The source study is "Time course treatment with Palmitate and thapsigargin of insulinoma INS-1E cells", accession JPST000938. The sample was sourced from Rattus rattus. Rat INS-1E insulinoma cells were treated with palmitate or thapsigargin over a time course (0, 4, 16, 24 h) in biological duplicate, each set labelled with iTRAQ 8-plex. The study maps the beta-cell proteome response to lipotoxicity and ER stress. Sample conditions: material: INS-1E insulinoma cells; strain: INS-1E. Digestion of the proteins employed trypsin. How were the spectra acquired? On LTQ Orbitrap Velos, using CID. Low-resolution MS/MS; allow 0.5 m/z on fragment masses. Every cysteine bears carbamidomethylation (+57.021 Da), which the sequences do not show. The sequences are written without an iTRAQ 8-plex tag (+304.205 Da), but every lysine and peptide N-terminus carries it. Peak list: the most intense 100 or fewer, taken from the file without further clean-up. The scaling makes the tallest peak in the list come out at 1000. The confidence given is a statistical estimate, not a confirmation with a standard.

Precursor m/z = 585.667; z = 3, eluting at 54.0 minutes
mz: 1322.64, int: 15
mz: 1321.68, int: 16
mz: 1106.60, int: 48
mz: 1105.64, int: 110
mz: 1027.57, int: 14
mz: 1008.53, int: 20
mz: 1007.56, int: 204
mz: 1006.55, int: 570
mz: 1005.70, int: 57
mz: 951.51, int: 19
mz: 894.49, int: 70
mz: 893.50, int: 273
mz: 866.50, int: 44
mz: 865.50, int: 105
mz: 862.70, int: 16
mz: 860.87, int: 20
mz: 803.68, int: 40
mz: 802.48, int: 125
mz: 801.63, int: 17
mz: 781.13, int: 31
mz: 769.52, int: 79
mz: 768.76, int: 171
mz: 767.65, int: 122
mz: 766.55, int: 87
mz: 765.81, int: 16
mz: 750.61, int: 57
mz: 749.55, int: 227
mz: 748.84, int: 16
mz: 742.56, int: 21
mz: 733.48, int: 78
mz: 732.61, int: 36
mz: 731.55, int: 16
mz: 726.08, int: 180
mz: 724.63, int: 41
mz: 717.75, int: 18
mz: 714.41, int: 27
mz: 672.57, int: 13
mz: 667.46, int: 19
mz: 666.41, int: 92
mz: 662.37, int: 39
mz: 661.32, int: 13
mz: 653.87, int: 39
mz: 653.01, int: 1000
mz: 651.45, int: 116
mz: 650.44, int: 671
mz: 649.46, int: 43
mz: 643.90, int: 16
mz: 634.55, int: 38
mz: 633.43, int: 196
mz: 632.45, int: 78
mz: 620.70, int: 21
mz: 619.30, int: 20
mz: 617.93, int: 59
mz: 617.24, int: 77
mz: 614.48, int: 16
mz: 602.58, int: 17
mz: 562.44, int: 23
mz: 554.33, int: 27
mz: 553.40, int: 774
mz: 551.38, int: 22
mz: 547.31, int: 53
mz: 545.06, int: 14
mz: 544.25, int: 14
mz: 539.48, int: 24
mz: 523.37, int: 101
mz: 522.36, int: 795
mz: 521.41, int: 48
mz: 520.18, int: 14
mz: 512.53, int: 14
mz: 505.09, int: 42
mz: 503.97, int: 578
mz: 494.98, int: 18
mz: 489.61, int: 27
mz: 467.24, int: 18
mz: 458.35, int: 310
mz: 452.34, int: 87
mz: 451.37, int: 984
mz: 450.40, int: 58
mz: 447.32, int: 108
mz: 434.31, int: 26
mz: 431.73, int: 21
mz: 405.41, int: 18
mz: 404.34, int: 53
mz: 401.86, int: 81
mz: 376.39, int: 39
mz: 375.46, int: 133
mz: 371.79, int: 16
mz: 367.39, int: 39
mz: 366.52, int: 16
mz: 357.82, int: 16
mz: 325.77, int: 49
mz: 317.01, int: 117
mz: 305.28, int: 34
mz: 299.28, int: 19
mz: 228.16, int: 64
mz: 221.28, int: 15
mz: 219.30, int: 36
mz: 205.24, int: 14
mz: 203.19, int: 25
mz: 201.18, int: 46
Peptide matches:
* EIDACIVQAK (confidence 99%)
Modifications: only the fixed ones | Calculated mass: 1753.9858 Da | Intensity explained: 71% | Protein: Receptor expression-enhancing protein 4 (Reep4, Q4QQW1) | Stretches of unproven order: E1-D3
Fragment annotation: 325.77 y3²⁺; 375.46 y4²⁺; 447.32 b5²⁺; 451.37 y1; 452.34 y1 M+1; 503.97 b6²⁺; 522.36 y2; 523.37 y2 M+1; 553.40 b7²⁺; 632.45 y3-H2O; 633.43 y3-NH3; 634.55 y3-NH3 M+1; 650.44 y3; 651.45 y3 M+1; 653.01 b9²⁺; 662.37 b3; 733.48 b4; 749.55 y4; 750.61 y4 M+1; 865.50 a5; 893.50 b5; 894.49 b5 M+1; 1006.55 b6; 1007.56 b6 M+1; 1105.64 b7; 1106.60 b7 M+1